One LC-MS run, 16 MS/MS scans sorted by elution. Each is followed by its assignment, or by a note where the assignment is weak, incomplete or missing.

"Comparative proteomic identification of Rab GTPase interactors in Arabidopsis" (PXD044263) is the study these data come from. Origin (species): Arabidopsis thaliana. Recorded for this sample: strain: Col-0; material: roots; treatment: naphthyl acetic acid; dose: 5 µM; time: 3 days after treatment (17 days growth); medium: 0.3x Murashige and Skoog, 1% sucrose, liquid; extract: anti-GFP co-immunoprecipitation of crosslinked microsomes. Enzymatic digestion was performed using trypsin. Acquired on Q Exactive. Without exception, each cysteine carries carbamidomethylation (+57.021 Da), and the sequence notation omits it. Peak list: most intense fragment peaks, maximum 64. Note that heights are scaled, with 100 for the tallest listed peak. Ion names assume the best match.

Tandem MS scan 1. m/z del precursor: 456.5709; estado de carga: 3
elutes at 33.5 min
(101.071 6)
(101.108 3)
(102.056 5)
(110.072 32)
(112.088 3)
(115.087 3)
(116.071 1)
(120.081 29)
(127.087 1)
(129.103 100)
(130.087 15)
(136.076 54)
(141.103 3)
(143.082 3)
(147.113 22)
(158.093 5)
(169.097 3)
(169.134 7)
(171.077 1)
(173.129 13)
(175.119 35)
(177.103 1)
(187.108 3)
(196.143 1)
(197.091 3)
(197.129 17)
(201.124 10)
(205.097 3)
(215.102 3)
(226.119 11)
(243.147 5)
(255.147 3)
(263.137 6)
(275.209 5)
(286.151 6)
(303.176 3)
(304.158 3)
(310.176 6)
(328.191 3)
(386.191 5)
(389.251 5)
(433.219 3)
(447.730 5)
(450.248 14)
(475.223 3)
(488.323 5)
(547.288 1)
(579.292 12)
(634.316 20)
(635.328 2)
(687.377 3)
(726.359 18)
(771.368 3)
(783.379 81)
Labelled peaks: 129.103 (y1-18) | 136.076 (Imm-Y) | 147.113 (y1) | 130.087 (y1-17) | 101.071 (Imm-Q) | 310.176 (b3-18) | 389.251 (y3) | 488.323 (y4) | 275.209 (y2) | 215.102 (b2) | 197.091 (b2-18) | 187.108 (a2) | 101.108 (Imm-K) | 475.223 (b4) | 328.191 (b3)
Peptide candidates: {"(+26)-TSLM(ox)NQYVNKK": "70%"}
Observed mass: 1366.691 Da

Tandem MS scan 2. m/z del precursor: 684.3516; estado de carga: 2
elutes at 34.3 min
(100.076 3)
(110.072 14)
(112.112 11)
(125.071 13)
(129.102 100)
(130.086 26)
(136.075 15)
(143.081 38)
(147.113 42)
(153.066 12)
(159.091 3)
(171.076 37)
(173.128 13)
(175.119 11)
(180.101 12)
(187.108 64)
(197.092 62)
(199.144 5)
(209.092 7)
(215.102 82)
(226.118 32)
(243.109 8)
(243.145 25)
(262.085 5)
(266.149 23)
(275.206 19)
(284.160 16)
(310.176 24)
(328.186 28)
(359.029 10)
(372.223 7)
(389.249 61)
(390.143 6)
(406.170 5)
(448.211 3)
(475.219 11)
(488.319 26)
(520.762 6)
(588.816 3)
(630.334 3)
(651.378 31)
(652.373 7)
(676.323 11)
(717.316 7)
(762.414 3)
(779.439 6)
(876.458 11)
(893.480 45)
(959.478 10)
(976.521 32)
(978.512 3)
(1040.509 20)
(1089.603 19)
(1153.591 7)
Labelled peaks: 129.102 (y1-18) | 215.102 (b2) | 187.108 (a2) | 197.092 (b2-18) | 389.249 (y3) | 893.480 (y7) | 147.113 (y1) | 976.521 (y8-64) | 651.378 (y5) | 328.186 (b3) | 488.319 (y4) | 130.086 (y1-17) | 243.145 (int. NK) | 310.176 (b3-18) | 1040.509 (y8) | 275.206 (y2) | 1089.603 (y9-64) | 136.075 (Imm-Y) | 876.458 (y7-17) | 475.219 (b4) | 243.109 (int. NQ) | 717.316 (b6) | 372.223 (y3-17) | 1153.591 (y9) | 390.143 (int. M(ox)NQ) | 779.439 (y6) | 520.762 (y8^2) | 406.170 (int. NQY) | 262.085 (int. M(ox)N) | 762.414 (y6-17) | 100.076 (a1)
Peptide candidates: {"(+26)-TSLM(ox)NQYVNKK": "90%"}
Mods: an acetaldehyde adduct on the N-terminus and oxidation on M4; Intensity explained: 73%; Observed mass: 1366.689 Da; Stretches of unproven order: T1-S2

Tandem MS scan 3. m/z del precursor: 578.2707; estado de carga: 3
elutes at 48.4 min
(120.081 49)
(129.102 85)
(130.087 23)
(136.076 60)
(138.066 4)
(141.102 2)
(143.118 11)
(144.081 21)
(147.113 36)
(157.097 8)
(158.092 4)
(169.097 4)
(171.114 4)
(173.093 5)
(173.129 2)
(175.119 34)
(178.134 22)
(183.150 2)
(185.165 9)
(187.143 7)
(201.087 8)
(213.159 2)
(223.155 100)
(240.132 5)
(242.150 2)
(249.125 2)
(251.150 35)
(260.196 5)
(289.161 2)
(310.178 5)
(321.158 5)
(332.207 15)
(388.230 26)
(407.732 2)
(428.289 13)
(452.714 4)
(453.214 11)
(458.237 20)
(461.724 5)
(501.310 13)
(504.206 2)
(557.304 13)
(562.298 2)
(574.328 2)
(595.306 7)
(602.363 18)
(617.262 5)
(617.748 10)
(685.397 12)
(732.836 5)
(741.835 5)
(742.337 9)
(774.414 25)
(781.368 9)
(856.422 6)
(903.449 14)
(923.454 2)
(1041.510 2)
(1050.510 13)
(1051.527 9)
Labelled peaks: 223.155 (a2) | 129.102 (y1-18) | 147.113 (y1) | 251.150 (b2) | 130.087 (y1-17) | 332.207 (b3-18) | 428.289 (y4) | 453.214 (y9-17^2) | 617.748 (b12^2) | 742.337 (y15^2 M+1) | 741.835 (y15^2) | 461.724 (y9^2) | 732.836 (y15-18^2) | 260.196 (y2) | 452.714 (y9-18^2)
Peptide candidates: {"HIVGMTGDGVNDAPALK plus a calcium ion in place of two protons (+37.947 Da), site not determined": "40%"}
Observed mass: 1731.790 Da

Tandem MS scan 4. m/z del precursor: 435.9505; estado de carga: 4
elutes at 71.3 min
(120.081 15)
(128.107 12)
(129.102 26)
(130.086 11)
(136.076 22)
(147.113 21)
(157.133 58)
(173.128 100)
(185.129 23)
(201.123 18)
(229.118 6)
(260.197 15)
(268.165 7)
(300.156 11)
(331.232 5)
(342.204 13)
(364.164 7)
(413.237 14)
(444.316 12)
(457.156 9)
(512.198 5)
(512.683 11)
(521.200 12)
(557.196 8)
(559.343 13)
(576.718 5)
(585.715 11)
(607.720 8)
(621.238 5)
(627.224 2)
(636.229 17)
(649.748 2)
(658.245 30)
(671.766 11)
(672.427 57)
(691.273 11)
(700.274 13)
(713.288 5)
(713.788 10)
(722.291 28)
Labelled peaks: 157.133 (a2) | 722.291 (y12^2) | 129.102 (y1-18) | 185.129 (b2) | 136.076 (Imm-Y) | 147.113 (y1) | 521.200 (y8^2) | 585.715 (y9^2) | 130.086 (y1-17) | 671.766 (y11^2) | 512.683 (y8-17^2) | 713.788 (y12-17^2) | 364.164 (y3) | 713.288 (y12-18^2) | 576.718 (y9-18^2) | 621.238 (y10^2) | 512.198 (y8-18^2)
Peptide candidates: {"IALTTAEYLAYECGK, carrying a calcium ion in place of two protons (+37.947 Da) at an undetermined site": "90%"}
Observed mass: 1739.773 Da

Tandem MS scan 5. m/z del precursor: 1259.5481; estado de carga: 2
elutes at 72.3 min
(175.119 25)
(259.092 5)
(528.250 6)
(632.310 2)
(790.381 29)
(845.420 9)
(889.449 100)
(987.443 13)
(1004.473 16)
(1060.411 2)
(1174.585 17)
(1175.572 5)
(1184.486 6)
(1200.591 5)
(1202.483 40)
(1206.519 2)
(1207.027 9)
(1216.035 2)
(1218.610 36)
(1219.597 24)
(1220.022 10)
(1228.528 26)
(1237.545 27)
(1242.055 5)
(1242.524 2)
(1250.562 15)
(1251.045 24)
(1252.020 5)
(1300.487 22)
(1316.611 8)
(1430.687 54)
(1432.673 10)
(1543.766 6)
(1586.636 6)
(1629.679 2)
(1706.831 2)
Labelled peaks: 889.449 (y8) | 1430.687 (y13) | 1218.610 (y11) | 790.381 (y7) | 175.119 (y1) | 1251.045 (precursor-17^2) | 1300.487 (b11) | 1004.473 (y9) | 987.443 (y9-17) | 1207.027 (y21-18^2) | 1316.611 (y12-17) | 1543.766 (y14) | 528.250 (y4-17) | 1200.591 (y11-18) | 259.092 (int. EE) | 632.310 (y5) | 1216.035 (y21^2) | 1706.831 (y15)
Peptide candidates: {"SGEEEELYLPDTIDVGTSNQQR with a calcium ion in place of two protons (+37.947 Da); the site is not settled": "40%"}
Observed mass: 2517.082 Da

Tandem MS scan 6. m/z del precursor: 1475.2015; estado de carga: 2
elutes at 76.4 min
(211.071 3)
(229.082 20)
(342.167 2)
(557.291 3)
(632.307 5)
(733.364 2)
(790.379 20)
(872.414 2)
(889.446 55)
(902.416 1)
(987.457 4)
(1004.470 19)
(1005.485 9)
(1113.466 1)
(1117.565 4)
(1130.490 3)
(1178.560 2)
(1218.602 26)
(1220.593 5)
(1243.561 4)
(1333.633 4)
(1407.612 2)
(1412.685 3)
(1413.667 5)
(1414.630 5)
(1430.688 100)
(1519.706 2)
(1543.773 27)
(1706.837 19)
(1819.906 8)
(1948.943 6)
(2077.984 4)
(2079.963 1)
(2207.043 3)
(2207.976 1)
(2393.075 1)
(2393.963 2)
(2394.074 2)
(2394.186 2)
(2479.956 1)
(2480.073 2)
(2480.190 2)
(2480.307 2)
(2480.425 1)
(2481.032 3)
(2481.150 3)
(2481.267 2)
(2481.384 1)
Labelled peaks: 1430.688 (y13) | 889.446 (y8) | 1543.773 (y14) | 1218.602 (y11) | 790.379 (y7) | 229.082 (b2) | 1706.837 (y15) | 1004.470 (y9) | 1819.906 (y16) | 1948.943 (y17) | 632.307 (y5) | 1413.667 (y13-17) | 1117.565 (y10) | 987.457 (y9-17) | 2077.984 (y18) | 1243.561 (b11) | 1333.633 (y12) | 557.291 (b5) | 211.071 (b2-18) | 2207.043 (y19) | 1412.685 (y13-18) | 1130.490 (b10) | 1519.706 (b13) | 2480.190 (y22) | 733.364 (y6) | 342.167 (b3) | 872.414 (b8) | 2394.074 (y21 M+1) | 1113.466 (b10-17) | 2393.075 (y21)
Peptide candidates: {"(ac)-DALKSGEEEELYLPDTIDVGTSNQQR": "90%"}
Mods: acetylation on the N-terminus; Intensity explained: 89%; Taxon: Arabidopsis thaliana; Observed mass: 2948.388 Da; Stretches of unproven order: D1-A2, G6-E7, S22-R26

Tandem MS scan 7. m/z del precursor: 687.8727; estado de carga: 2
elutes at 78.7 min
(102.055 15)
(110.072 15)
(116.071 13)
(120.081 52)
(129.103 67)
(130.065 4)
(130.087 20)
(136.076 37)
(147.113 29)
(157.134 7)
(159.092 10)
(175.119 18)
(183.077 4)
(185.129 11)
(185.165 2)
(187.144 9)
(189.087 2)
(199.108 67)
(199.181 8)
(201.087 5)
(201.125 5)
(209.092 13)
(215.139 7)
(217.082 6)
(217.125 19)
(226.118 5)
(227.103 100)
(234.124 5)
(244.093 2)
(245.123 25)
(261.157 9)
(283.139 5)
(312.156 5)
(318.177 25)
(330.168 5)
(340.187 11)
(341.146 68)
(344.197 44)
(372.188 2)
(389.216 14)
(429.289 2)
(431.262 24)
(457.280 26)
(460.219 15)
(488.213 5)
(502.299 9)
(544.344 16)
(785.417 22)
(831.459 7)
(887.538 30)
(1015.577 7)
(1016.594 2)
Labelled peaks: 227.103 (b2) | 341.146 (b3) | 199.108 (a2) | 129.103 (y1-18) | 120.081 (Imm-F) | 344.197 (int. PFV) | 887.538 (y8) | 147.113 (y1) | 457.280 (int. PFVL) | 318.177 (y3) | 431.262 (y4) | 130.087 (y1-17) | 544.344 (y5) | 460.219 (a4) | 102.055 (Imm-E) | 209.092 (b2-18) | 261.157 (y2) | 488.213 (b4) | 244.093 (int. EN)
Peptide candidates: {"PENFPFVLIGNK": "99%"}
Mods: none; Intensity explained: 67%; Taxon: Arabidopsis thaliana; Observed mass: 1373.731 Da; Stretches of unproven order: P1-E2, P5-V7

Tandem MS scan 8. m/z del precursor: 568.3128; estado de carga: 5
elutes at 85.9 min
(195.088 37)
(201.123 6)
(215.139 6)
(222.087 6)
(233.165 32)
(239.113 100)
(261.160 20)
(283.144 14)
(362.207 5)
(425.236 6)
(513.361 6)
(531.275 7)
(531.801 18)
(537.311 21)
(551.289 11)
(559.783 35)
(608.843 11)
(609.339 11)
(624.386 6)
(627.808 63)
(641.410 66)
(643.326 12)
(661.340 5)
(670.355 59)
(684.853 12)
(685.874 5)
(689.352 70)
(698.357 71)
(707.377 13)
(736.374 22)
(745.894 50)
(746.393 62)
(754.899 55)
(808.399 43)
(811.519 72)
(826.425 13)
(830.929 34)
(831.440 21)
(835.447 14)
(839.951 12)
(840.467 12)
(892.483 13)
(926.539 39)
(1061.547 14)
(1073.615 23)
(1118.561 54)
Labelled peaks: no ion series assigned
Peptide candidates: not identified
Observed mass: 2836.528 Da

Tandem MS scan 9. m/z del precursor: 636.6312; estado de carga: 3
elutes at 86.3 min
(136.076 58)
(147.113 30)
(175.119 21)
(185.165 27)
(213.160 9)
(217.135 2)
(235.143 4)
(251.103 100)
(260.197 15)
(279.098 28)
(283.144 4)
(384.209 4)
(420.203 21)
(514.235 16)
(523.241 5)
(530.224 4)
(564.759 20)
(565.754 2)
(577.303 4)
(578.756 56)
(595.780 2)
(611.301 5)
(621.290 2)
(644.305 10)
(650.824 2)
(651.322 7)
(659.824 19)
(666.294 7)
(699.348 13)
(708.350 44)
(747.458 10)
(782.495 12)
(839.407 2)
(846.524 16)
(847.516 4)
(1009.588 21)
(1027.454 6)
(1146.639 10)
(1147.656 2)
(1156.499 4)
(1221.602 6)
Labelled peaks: 251.103 (a2) | 136.076 (Imm-Y) | 708.350 (y13^2) | 147.113 (y1) | 279.098 (b2) | 659.824 (y12^2) | 260.197 (y2) | 699.348 (y13-18^2) | 611.301 (y11^2) | 577.303 (y5) | 650.824 (y12-18^2)
Peptide candidates: {"DYVDPPPAPLLDMGELK plus a calcium ion in place of two protons (+37.947 Da), site not determined": "40%"}
Observed mass: 1906.872 Da

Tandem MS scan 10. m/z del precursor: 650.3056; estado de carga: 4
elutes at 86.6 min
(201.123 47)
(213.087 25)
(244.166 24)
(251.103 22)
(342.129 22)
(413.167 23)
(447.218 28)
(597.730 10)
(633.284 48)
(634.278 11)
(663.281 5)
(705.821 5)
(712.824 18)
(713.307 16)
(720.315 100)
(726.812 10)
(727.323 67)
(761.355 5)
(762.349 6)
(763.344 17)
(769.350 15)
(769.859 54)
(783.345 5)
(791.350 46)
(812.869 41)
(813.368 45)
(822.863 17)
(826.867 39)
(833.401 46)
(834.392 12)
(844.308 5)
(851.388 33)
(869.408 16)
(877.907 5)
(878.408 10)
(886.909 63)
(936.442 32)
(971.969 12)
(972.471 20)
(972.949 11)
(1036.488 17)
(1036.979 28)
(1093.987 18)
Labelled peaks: no ion series assigned
Peptide candidates: not identified
Observed mass: 2597.193 Da

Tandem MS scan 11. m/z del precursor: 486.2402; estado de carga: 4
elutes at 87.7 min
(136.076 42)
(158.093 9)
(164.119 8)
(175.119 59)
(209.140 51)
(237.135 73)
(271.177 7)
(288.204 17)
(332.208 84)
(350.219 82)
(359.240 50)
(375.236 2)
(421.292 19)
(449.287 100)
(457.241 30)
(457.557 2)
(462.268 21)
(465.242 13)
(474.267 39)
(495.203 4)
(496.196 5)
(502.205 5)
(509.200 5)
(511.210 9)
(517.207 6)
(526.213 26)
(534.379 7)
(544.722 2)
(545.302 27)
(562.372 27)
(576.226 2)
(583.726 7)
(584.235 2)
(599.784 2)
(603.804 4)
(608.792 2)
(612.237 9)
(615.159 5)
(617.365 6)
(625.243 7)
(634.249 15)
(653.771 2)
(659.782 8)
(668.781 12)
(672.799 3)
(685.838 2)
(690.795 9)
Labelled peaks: 449.287 (b4) | 332.208 (b3-18) | 350.219 (b3) | 237.135 (b2) | 175.119 (y1) | 209.140 (a2) | 359.240 (y3) | 136.076 (Imm-Y) | 474.267 (y4) | 457.241 (y4-17) | 562.372 (b5) | 545.302 (y5) | 421.292 (a4) | 288.204 (y2) | 634.249 (y11^2) | 465.242 (b8^2) | 158.093 (y1-17) | 690.795 (y12^2) | 271.177 (y2-17) | 625.243 (y11-18^2) | 534.379 (a5) | 583.726 (y10^2) | 608.792 (b11-18^2)
Peptide candidates: {"HVLVILTDMSSYADALR plus a calcium ion in place of two protons (+37.947 Da), site not determined": "90%"}
Observed mass: 1940.932 Da

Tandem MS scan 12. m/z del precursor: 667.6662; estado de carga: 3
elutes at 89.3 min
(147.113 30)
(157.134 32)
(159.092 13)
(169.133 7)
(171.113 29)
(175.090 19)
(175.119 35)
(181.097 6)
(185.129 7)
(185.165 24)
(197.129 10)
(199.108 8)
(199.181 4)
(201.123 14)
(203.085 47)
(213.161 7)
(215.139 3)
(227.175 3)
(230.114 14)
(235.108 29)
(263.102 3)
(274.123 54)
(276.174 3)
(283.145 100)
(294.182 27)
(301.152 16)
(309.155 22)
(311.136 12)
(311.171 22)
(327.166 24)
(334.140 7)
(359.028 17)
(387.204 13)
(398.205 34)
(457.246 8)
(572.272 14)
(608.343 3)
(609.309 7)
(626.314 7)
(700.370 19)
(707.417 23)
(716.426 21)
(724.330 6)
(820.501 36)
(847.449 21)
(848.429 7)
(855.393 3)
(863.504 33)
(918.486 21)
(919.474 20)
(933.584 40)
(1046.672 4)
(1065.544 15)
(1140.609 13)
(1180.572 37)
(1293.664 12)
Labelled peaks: 283.145 (a2) | 1180.572 (y9) | 398.205 (int. PTQA) | 147.113 (y1) | 294.182 (y2) | 327.166 (int. PTQ) | 309.155 (int. PTQ-18) | 847.449 (y6) | 918.486 (y7) | 919.474 (y15^2) | 700.370 (y5) | 301.152 (int. TQA) | 1065.544 (y8) | 572.272 (y4) | 311.136 (b2) | 1293.664 (y10) | 457.246 (y3) | 626.314 (int. PTQALN(deam)) | 334.140 (int. N(deam)FA) | 276.174 (y2-18)
Peptide candidates: {"YFPTQALN(deam)FAFKDYFK": "99%"}
Mods: deamidation on N8; Intensity explained: 42%; Observed mass: 1999.977 Da; Stretches of unproven order: P3-A6

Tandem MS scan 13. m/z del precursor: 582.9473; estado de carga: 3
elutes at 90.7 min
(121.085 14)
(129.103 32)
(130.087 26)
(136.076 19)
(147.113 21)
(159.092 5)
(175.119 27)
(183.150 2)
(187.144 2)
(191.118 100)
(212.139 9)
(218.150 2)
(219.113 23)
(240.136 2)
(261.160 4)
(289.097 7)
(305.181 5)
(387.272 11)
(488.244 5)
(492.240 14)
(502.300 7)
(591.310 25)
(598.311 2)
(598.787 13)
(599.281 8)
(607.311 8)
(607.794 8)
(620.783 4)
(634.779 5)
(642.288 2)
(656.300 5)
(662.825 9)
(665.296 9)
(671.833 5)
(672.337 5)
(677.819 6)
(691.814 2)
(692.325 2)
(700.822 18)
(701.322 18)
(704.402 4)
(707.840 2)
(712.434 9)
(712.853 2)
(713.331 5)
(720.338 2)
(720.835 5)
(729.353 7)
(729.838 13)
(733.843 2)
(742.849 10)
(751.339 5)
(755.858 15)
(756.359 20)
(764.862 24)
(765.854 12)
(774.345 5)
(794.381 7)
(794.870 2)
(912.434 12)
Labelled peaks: 191.118 (a2) | 129.103 (y1-18) | 130.087 (y1-17) | 764.862 (y14^2) | 219.113 (b2) | 147.113 (y1) | 756.359 (y14-17^2) | 755.858 (y14-18^2) | 662.825 (y12-18^2) | 607.311 (y11^2) | 729.353 (y13^2) | 672.337 (y12^2 M+1) | 671.833 (y12^2) | 305.181 (y3) | 720.835 (y13-17^2) | 261.160 (int. FL) | 218.150 (y2) | 720.338 (y13-18^2) | 598.311 (y11-18^2)
Peptide candidates: {"AFADELGIPFLETSAK, carrying a calcium ion in place of two protons (+37.947 Da) at an undetermined site": "40%"}
Observed mass: 1745.820 Da

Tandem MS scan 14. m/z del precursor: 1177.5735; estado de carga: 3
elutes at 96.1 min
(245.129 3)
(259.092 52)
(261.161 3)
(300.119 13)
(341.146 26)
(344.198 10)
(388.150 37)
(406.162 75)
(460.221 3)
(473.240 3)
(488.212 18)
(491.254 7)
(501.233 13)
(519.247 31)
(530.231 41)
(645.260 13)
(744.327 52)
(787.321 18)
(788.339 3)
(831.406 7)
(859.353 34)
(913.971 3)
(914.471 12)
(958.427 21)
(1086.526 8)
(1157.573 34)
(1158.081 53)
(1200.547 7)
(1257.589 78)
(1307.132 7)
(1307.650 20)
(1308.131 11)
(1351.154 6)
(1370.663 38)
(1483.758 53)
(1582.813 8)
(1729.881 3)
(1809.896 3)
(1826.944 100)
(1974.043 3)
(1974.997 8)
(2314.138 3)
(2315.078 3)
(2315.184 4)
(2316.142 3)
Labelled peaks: 1826.944 (y17) | 1257.589 (y12) | 406.162 (b3) | 1483.758 (y14) | 1158.081 (y21^2 M+1) | 744.327 (y7) | 259.092 (b2) | 530.231 (y5) | 1370.663 (y13) | 388.150 (b3-18) | 1157.573 (y21^2) | 859.353 (y8) | 519.247 (b4) | 341.146 (int. PEN) | 958.427 (y9) | 488.212 (int. PENF) | 300.119 (int. PSD) | 501.233 (b4-18) | 645.260 (y6) | 344.198 (int. PFV) | 1582.813 (y15) | 1086.526 (y10) | 1307.132 (y24^2) | 1200.547 (y11) | 261.161 (int. FL) | 913.971 (y17^2) | 1809.896 (y17-17) | 2314.138 (y21) | 245.129 (int. FP) | 1729.881 (y16)
Peptide candidates: {"EEFLIQASPSDPENFPFVLIGNKVDVDD(-h2o)GNSR": "65%", "EEFLIQASPSDPENFPFVLIGNKVDVDDGNS(-h2o)R": "15%"}
Taxon: Arabidopsis thaliana; Observed mass: 3529.699 Da

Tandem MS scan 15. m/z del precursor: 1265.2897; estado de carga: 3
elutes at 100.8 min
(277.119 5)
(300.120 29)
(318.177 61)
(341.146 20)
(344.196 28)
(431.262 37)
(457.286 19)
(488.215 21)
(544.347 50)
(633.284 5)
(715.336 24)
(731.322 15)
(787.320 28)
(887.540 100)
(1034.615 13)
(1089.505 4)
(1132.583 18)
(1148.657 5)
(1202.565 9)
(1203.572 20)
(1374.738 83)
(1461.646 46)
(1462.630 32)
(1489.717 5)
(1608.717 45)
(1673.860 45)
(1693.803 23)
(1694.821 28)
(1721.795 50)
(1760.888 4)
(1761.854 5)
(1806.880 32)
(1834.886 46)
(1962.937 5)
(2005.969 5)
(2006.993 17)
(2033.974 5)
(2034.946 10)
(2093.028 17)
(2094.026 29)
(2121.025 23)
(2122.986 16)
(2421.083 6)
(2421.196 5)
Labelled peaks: 887.540 (y8) | 1374.738 (y12) | 318.177 (y3) | 1721.795 (b13) | 544.347 (y5) | 1834.886 (b14) | 1461.646 (b11) | 1673.860 (y15) | 1608.717 (b12) | 431.262 (y4) | 1806.880 (a14) | 300.120 (int. PSD) | 344.196 (int. PFV) | 1694.821 (a13 M+1) | 2121.025 (b17) | 1693.803 (a13) | 488.215 (int. PENF) | 341.146 (int. PEN) | 1203.572 (b9) | 731.322 (b11^2) | 1034.615 (y9) | 1148.657 (y10) | 633.284 (b5) | 2033.974 (b16) | 1962.937 (b15) | 277.119 (b2) | 2005.969 (a16) | 1760.888 (y16)
Peptide candidates: {"(ac)-SFENLNNWREEFLIQASPSDPENFPFVLIGNK": "40%"}
Observed mass: 3792.847 Da

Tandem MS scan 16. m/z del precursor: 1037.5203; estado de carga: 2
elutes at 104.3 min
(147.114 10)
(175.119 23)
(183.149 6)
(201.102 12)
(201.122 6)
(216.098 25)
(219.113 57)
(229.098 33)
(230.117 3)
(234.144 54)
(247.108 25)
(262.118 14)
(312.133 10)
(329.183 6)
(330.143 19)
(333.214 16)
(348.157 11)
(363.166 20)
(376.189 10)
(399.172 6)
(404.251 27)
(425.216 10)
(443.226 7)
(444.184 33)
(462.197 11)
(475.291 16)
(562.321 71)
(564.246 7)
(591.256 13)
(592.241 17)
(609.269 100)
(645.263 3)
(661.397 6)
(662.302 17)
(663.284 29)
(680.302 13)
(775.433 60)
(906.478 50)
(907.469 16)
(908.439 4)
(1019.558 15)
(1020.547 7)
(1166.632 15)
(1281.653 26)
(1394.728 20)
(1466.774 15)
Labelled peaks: 609.269 (b5) | 562.321 (y6) | 775.433 (y9) | 219.113 (a2) | 234.144 (y2) | 906.478 (y10) | 229.098 (b2-18) | 444.184 (b4-18) | 663.284 (b6-17) | 404.251 (y4) | 1281.653 (y13) | 247.108 (b2) | 216.098 (int. TN) | 1394.728 (y14) | 363.166 (int. FTN) | 330.143 (b3-18) | 662.302 (b6-18) | 592.241 (b5-17) | 475.291 (y5) | 333.214 (y3) | 1166.632 (y12) | 1019.558 (y11) | 262.118 (int. NF) | 680.302 (b6) | 591.256 (b5-18) | 348.157 (b3) | 462.197 (b4) | 147.114 (y1) | 376.189 (int. LDF) | 661.397 (y7) | 329.183 (int. VSAA) | 230.117 (int. SAA)
Peptide candidates: {"(ac)-GFTNFALDFLMGGVSAAVSK": "50%"}
Observed mass: 2073.026 Da